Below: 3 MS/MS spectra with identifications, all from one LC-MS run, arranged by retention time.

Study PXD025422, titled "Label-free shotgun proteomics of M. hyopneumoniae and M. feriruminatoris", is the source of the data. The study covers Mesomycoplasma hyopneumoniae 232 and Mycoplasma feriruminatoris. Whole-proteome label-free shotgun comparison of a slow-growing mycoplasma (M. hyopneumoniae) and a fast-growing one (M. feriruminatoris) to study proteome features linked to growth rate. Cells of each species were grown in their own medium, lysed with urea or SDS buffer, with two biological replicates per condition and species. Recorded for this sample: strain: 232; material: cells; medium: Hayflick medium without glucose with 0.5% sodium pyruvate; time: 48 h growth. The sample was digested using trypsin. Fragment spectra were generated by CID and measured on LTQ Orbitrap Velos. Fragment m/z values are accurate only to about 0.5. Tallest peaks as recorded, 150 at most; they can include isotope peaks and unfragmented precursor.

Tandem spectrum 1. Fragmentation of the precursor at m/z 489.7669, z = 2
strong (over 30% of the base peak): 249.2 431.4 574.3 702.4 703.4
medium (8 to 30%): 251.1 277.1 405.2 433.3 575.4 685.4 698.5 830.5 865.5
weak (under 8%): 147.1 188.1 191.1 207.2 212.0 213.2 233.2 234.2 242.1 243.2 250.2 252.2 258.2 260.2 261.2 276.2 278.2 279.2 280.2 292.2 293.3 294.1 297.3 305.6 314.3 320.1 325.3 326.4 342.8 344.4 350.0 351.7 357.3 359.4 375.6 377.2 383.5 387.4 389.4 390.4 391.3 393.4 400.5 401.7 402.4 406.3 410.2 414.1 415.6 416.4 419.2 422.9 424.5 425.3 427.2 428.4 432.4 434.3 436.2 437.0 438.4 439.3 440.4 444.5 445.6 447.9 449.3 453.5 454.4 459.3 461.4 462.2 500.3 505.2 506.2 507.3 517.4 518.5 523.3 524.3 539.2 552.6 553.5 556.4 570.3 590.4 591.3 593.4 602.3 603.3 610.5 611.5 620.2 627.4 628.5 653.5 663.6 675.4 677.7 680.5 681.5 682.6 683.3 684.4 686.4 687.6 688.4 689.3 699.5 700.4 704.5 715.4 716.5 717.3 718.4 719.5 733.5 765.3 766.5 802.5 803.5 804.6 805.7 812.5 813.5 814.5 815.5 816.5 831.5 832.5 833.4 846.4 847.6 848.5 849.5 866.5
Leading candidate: IYQGQIEK, confident, 99%
Matched peaks: [(147.1, "y1"), (249.2, "a2"), (276.2, "y2"), (277.1, "b2"), (351.7, "y6++"), (389.4, "y3"), (390.4, "y3 iso1"), (405.2, "b3"), (406.3, "b3 iso1"), (433.3, "y7++"), (574.3, "y5"), (575.4, "y5 iso1"), (590.4, "b5"), (591.3, "b5 iso1"), (684.4, "y6-H2O"), (685.4, "b6-H2O or y6-NH3"), (702.4, "y6"), (832.5, "b7"), (833.4, "b7 iso1"), (848.5, "y7-NH3"), (849.5, "y7-NH3 iso1"), (865.5, "y7"), (866.5, "y7 iso1")]

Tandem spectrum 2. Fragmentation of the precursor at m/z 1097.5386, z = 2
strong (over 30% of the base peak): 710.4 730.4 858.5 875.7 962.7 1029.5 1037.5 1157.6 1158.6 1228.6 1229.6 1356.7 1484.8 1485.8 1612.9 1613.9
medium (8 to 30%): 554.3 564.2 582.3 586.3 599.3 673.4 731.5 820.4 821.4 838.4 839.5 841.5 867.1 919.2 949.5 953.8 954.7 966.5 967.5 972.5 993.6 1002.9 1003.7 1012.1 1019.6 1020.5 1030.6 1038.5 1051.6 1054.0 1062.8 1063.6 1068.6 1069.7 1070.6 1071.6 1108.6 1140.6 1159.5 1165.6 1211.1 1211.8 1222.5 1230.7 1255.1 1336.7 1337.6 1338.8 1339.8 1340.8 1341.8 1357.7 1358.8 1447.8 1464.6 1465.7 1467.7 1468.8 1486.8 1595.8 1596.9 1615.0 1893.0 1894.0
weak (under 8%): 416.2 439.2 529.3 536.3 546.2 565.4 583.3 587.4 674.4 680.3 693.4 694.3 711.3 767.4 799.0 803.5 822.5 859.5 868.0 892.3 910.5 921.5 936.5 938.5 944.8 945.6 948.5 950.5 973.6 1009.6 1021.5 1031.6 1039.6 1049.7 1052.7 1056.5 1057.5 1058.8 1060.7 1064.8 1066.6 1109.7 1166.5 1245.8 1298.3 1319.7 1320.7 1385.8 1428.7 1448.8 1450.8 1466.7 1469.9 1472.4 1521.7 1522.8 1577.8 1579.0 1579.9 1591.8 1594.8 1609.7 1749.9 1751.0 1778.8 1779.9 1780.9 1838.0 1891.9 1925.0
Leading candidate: GNVSSHQQQAAGGNQGSGLIQR, confident, 99%
Matched peaks: [(416.2, "y3"), (529.3, "y4"), (554.3, "a6"), (564.2, "b6-H2O"), (582.3, "b6"), (583.3, "b6 iso1"), (586.3, "y5"), (587.4, "y5 iso1"), (673.4, "y6"), (674.4, "y6 iso1"), (693.4, "b7-NH3"), (710.4, "b7"), (711.3, "b7 iso1"), (730.4, "y7"), (731.5, "y7 iso1"), (820.4, "b8-H2O"), (821.4, "b8-NH3"), (822.5, "b8-NH3 iso1"), (838.4, "b8"), (839.5, "b8 iso1"), (841.5, "y8-NH3"), (858.5, "y8"), (859.5, "y8 iso1"), (875.7, "y17++"), (919.2, "y18++"), (938.5, "a9"), (948.5, "b9-H2O"), (949.5, "b9-NH3"), (950.5, "b9-NH3 iso1"), (962.7, "y19++"), (966.5, "b9"), (967.5, "b9 iso1"), (972.5, "y9"), (973.6, "y9 iso1"), (1009.6, "a10"), (1012.1, "y20++"), (1020.5, "b10-NH3"), (1021.5, "b10-NH3 iso1"), (1029.5, "y10"), (1030.6, "y10 iso1"), (1037.5, "b10"), (1038.5, "b10 iso1"), (1068.6, "y11-H2O"), (1108.6, "b11"), (1109.7, "b11 iso1"), (1140.6, "y12-NH3"), (1157.6, "y12"), (1158.6, "y12 iso1"), (1165.6, "b12"), (1166.5, "b12 iso1"), (1222.5, "b13"), (1228.6, "y13"), (1229.6, "y13 iso1"), (1336.7, "b14"), (1337.6, "b14 iso1"), (1356.7, "y14"), (1357.7, "y14 iso1"), (1464.6, "b15"), (1465.7, "b15 iso1"), (1467.7, "y15-NH3"), (1468.8, "y15-NH3 iso1"), (1484.8, "y15"), (1485.8, "y15 iso1"), (1521.7, "b16"), (1522.8, "b16 iso1"), (1591.8, "b17-NH3"), (1594.8, "y16-H2O"), (1595.8, "y16-NH3"), (1596.9, "y16-NH3 iso1"), (1612.9, "y16"), (1613.9, "y16 iso1"), (1749.9, "y17"), (1751.0, "y17 iso1"), (1778.8, "b19"), (1779.9, "b19 iso1"), (1891.9, "b20"), (1893.0, "b20 iso1")]

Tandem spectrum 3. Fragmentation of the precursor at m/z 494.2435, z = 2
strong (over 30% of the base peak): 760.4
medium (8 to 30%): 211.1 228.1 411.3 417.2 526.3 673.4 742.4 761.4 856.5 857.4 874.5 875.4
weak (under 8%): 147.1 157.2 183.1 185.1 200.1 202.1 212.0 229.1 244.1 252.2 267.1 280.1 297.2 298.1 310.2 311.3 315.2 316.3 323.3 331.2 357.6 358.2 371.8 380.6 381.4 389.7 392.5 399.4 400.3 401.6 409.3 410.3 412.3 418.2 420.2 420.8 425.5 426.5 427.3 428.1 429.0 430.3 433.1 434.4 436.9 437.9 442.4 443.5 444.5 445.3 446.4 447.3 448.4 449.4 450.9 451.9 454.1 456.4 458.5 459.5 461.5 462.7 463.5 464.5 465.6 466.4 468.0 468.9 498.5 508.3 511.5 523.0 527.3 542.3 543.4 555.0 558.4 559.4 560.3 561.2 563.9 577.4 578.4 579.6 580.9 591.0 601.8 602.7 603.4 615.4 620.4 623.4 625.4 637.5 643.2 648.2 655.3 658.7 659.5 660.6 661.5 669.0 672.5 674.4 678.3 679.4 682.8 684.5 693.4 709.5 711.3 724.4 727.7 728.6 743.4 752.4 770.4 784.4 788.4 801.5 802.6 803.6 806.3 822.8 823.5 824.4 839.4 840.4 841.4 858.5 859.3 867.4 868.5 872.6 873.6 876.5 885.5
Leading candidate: INSFDTYK, confident, 99%
Matched peaks: [(211.1, "b2-NH3"), (228.1, "b2"), (297.2, "b3-H2O"), (310.2, "y2"), (315.2, "b3"), (411.3, "y3"), (412.3, "y3 iso1"), (437.9, "y7++"), (445.3, "b4-NH3"), (446.4, "b4-NH3 iso1"), (526.3, "y4"), (527.3, "y4 iso1"), (560.3, "b5-NH3"), (561.2, "b5-NH3 iso1"), (577.4, "b5"), (578.4, "b5 iso1"), (673.4, "y5"), (674.4, "y5 iso1"), (742.4, "y6-H2O"), (760.4, "y6"), (761.4, "y6 iso1"), (824.4, "b7-NH3"), (856.5, "y7-H2O"), (857.4, "y7-NH3"), (858.5, "y7-NH3 iso1"), (874.5, "y7"), (875.4, "y7 iso1")]